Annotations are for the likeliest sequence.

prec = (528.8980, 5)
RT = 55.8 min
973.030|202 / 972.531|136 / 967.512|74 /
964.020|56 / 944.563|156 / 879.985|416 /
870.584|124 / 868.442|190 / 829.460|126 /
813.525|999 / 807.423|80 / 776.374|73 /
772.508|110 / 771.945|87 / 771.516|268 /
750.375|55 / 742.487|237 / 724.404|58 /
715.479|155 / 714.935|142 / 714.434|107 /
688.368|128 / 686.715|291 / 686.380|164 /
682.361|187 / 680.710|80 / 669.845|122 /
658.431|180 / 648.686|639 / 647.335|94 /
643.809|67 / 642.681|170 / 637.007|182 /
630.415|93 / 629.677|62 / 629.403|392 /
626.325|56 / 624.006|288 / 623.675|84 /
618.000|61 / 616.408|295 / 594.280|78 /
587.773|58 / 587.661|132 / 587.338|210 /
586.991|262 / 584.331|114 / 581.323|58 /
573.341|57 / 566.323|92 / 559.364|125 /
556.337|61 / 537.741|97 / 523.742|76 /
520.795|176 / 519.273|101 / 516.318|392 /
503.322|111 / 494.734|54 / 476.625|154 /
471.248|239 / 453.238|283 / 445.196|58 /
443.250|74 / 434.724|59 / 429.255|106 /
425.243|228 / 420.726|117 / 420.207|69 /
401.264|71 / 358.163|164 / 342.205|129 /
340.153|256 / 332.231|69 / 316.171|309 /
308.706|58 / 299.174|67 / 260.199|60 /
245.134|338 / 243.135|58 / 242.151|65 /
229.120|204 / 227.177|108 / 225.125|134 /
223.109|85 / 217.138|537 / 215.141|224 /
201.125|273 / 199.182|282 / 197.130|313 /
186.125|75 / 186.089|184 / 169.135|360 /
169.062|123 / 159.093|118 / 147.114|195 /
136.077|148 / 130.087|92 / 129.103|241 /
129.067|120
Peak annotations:
ion	m/z
y1+	147.114
y3+	332.231
y5+	559.364
y6+	658.431
y7+	771.516
y8+	870.584
y12++	714.434
y12+++	476.625
y13++	771.945
y14++	829.460
y15++	879.985
y15+++	586.991
y16+++	629.677
y17++	972.531
y17+++	648.686
y18+++	686.380
b2+	243.135
b3+	358.163
b4+	471.248
b5+	584.331
y1-H2O+	129.103
y1-NH3+	130.087
y17-NH3++	964.020
b2-H2O+	225.125
b3-H2O+	340.153
b4-H2O+	453.238
b5-H2O+	566.323
a2+	215.141
a4+	443.250
a5+	556.337
internal LGQ	299.174
internal IDL	342.205
imm Y	136.077
y18+++ M+1	686.715
y12++ M+1	714.935
y17++ M+1	973.030
Peptide: EIDLLLGQTDDTRYHVLVNLGKK
Match probability: 0.99
Molecular formula: C117H194N32O37 | Error: +9.6 ppm | Bonds covered: 16 of 22 | Source protein: U5 small nuclear ribonucleoprotein 200 kDa helicase (SNRNP200, O75643) | Location: 156-178

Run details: Sampled organism(s): Homo sapiens. The proteins were cleaved with trypsin. The technique used to fragment the peptides was HCD.